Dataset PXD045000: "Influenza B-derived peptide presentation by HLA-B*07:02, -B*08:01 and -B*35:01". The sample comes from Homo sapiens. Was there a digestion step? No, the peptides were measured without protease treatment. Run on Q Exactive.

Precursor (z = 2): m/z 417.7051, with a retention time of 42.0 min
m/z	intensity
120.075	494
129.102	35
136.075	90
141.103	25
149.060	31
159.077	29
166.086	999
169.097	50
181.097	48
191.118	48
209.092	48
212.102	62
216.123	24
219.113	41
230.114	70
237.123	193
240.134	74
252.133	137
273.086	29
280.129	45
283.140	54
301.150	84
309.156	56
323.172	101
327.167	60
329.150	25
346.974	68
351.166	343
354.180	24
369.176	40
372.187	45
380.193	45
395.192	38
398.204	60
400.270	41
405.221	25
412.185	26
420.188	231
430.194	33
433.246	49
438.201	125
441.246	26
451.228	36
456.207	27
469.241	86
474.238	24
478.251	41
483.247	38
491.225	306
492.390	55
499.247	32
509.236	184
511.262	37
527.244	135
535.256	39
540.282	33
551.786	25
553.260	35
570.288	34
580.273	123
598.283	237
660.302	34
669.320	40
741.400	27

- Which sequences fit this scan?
  1. EPAASAAAF (confidence 99%)

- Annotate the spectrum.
  141.103: int. PA-28, 159.077: int. AS, 166.086: y1, 169.097: int. PA, 209.092: b2-18, 212.102: int. AAS-18, 219.113: y2-18, 230.114: int. AAS, 237.123: y2, 240.134: int. PAA, 280.129: b3-18, 301.150: int. AASA, 327.167: int. PAAS, 351.166: b4-18, 369.176: b4, 398.204: int. PAASA, 438.201: b5-18, 456.207: b5, 469.241: int. PAASAA, 499.247: a6, 509.236: b6-18, 527.244: b6, 570.288: a7, 580.273: b7-18, 598.283: b7, 669.320: b8

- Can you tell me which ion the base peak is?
  The ion y1 accounts for m/z 166.086: the last residue (F), charge 1+.

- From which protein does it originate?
  Zinc finger protein 281 (ZNF281, Q9Y2X9), residues 103 to 111.

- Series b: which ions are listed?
  b4, b5, b6, b7 and b8.

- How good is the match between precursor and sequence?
  The m/z calculates to 417.7032, so the error is +4.4 ppm.